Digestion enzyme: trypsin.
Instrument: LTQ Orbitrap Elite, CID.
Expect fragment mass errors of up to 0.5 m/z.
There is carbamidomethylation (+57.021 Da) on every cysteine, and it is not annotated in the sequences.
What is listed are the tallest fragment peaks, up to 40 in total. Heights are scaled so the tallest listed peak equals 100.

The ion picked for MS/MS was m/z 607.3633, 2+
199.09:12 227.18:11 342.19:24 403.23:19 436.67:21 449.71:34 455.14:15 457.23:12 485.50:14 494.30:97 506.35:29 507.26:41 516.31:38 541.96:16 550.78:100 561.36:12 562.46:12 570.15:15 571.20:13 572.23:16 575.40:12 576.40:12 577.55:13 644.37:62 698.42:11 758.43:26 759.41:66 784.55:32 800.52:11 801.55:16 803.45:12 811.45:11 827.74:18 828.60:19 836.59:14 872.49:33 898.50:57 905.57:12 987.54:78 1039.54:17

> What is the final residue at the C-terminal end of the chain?
Arginine, R.

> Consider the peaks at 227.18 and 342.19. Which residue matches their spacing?
The match is aspartate (D): gap 115.01, residue mass 115.03.

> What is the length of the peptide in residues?
Residues: 10.

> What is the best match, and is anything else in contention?
#1 ILDLDKLLDR | very strong, 99%

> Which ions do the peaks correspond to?
- 199.09: a2
- 227.18: b2
- 342.19: b3
- 403.23: y3
- 436.67: y7²⁺
- 455.14: b4
- 494.30: y8²⁺
- 516.31: y4
- 541.96: y9-H2O²⁺
- 550.78: y9²⁺
- 570.15: b5
- 644.37: y5
- 698.42: b6
- 759.41: y6
- 811.45: b7
- 872.49: y7
- 987.54: y8
- 1039.54: b9

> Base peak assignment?
At m/z 550.78: y9²⁺, corresponding to the last 9 residues (LDLDKLLDR), charge 2+.

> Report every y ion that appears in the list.
y3, y4, y5, y6, y7, y8 and y9.